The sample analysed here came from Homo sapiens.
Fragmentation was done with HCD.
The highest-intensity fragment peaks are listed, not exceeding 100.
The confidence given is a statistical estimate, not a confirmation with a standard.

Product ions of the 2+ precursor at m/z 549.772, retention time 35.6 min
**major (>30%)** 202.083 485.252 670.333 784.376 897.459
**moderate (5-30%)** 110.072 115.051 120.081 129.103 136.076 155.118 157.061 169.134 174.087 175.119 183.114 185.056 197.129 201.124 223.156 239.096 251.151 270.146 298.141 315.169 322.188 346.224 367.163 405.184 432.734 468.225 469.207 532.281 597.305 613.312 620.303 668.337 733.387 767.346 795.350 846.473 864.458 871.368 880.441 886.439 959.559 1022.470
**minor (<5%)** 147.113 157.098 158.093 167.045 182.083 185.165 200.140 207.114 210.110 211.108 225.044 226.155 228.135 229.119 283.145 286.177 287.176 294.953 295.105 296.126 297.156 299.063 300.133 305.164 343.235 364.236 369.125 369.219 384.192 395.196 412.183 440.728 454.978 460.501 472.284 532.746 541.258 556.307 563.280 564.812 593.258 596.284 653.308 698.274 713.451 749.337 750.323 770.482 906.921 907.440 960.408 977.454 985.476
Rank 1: SNLNGQYFR (99%)
Modified residues: none
Elemental formula: C48H71N15O15
Calculated mass: 1097.5254 Da
Bonds covered: 7 of 8
Taxon: Homo sapiens
Measured neutral mass: 1097.529 Da
Stretches of unproven order: S1-N2
Peak assignments:
imm F	120.08
imm Y	136.08
y1-NH3+	158.09
a2+	174.09
y1+	175.12
b2-NH3+	185.06
internal NL-CO	200.14
b2+	202.08
internal NL	228.14
b3-H2O+	297.16
b3-NH3+	298.14
internal NGQ	300.13
y2-NH3+	305.16
b3+	315.17
y2+	322.19
b4-NH3+	412.18
b5-H2O+	468.23
b5-NH3+	469.21
y3+	485.25
precursor-NH3++	541.26
b6-H2O+	596.28
y4+	613.31
y5-NH3+	653.31
y5+	670.33
y6-NH3+	767.35
y6+	784.38
y7-NH3+	880.44
y7+	897.46